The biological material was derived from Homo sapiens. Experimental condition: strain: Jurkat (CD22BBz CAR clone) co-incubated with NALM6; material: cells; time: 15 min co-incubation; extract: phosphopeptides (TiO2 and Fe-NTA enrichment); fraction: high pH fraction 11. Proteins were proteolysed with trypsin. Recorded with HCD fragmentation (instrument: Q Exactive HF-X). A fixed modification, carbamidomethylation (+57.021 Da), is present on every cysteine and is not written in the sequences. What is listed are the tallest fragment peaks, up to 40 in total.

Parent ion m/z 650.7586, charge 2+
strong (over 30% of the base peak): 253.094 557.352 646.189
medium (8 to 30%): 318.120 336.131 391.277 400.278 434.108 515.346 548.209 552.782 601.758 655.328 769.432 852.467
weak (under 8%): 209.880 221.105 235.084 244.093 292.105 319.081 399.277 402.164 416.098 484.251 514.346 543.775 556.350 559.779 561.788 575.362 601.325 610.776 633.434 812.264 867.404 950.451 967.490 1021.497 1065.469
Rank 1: HDT[Phospho]PDPS[Phospho]PLR[Label:13C(6)]
Estimated confidence: 99%
Monoisotopic mass: 1299.4993 Da; Precursor mass error: +2.6 ppm; Explained intensity: 65%; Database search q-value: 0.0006; Protein: BUD13 homolog (BUD13, Q9BRD0); Observed mass: 1299.503 Da; Order not shown by the fragments: H1-D2, P4-D5, P6-S7, P8-R10
Peak annotations:
mz,ion
391.277,y3
655.328,y5
867.404,y7
253.094,b2
434.108,b3
646.189,b5
557.352,y5-H3PO4
769.432,y7-H3PO4
950.451,y8-H3PO4
1065.469,y9-H3PO4
235.084,b2-H2O
336.131,b3-H3PO4
416.098,b3-H2O
548.209,b5-H3PO4
812.264,b7-H3PO4